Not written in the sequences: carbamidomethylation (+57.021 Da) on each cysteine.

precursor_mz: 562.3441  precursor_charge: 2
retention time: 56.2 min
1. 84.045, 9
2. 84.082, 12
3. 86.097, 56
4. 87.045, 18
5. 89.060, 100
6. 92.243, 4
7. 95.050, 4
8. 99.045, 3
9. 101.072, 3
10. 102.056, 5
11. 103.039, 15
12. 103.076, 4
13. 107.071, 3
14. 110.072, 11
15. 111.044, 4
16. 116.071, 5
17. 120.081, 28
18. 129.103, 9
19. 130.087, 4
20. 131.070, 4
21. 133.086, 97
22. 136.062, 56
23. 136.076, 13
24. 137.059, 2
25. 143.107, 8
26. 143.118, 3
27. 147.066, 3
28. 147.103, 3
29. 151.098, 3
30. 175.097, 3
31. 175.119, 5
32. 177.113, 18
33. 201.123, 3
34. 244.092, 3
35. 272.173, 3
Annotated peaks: -
Assignment: unknown
Neutral mass: 1122.674 Da

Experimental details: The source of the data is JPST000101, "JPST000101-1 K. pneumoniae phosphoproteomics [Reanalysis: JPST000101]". The sample was sourced from Klebsiella pneumoniae. Sample conditions: extract: phosphopeptide enrichment. Digestion enzyme: trypsin. Instrument | TripleTOF 5600.